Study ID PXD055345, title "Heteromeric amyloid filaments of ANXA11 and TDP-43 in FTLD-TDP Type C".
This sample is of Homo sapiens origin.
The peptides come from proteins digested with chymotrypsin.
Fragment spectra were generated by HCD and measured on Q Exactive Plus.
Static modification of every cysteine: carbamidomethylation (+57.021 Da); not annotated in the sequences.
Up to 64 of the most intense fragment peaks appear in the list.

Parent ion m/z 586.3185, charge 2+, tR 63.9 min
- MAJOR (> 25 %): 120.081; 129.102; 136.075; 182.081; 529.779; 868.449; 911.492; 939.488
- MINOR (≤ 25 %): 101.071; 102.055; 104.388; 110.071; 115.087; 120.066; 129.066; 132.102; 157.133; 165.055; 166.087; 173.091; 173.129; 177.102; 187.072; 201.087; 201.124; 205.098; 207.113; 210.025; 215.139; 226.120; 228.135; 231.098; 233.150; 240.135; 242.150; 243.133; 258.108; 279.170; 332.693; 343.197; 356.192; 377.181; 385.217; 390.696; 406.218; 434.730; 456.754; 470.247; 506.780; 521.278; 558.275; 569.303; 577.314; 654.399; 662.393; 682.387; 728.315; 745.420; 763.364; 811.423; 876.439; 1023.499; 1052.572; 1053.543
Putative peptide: RVEPSLEGALT (high, 99%)
Modified residues: none
Formula: C50H86N14O18
Precursor mass error: -1.7 ppm
Explained intensity: 43%
Bond coverage: 7 of 10
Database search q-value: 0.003
Taxon: Homo sapiens
Measured neutral mass: 1170.622 Da
Labelled peaks: y1-H2O 102.055 | y1 120.066 | y2-H2O 215.139 | y2 233.150 | int(GAL) 242.150 | int(EGA) 258.108 | b6-H2O++ 332.693 | y4-H2O 343.197 | b3 385.217 | b7++ 406.218 | b8++ 434.730 | b9++ 470.247 | b5 569.303 | parent-H2O++ 577.314 | b6 682.387 | b7 811.423 | b8 868.449 | a9 911.492 | b9 939.488 | b10 1052.572